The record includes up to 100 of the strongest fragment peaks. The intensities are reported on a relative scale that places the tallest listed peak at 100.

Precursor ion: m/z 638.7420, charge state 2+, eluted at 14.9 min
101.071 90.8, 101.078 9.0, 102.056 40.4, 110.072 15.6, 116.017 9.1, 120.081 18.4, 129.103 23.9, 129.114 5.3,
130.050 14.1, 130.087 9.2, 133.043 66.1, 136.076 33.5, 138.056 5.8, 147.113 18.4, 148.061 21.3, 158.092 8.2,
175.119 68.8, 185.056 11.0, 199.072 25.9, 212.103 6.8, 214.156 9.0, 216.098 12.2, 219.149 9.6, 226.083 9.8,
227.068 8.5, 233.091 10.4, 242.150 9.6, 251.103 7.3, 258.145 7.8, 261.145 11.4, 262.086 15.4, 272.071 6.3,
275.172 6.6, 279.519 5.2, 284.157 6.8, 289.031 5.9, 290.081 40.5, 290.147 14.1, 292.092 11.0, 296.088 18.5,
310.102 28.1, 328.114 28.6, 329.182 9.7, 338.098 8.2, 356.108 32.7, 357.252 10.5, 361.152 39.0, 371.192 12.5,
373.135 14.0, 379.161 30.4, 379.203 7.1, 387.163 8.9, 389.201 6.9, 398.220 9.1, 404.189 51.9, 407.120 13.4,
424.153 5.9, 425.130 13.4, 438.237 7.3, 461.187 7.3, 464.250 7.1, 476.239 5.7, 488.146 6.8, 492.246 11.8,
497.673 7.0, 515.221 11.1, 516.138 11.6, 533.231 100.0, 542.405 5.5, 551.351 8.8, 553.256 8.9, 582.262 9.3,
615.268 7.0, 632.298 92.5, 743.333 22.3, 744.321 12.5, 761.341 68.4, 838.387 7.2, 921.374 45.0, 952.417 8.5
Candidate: N[Ammonia-loss]EEC[Carbamidomethyl]EVENDR - 70%; else another sequence or form - 30%
Ions assigned:
immonium E: 102.056
immonium R: 129.114
immonium C(cam): 133.043
y1-NH3: 158.092
y1: 175.119
a2: 199.072
b2: 227.068
internal EC[Carbamidomethyl]-CO: 262.086
internal EC[Carbamidomethyl]-H2O: 272.071
internal EC[Carbamidomethyl]: 290.081
y2: 290.147
a3: 328.114
b3-H2O: 338.098
b3: 356.108
y3-NH3: 387.163
y3: 404.189
y7++: 461.187
a4: 488.146
y4-H2O: 515.221
b4: 516.138
y4: 533.231
y5-NH3: 615.268
y5: 632.298
y6-H2O: 743.333
y6-NH3: 744.321
y6: 761.341
y7: 921.374

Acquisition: The digesting enzyme was trypsin. Precursor fragmentation: HCD.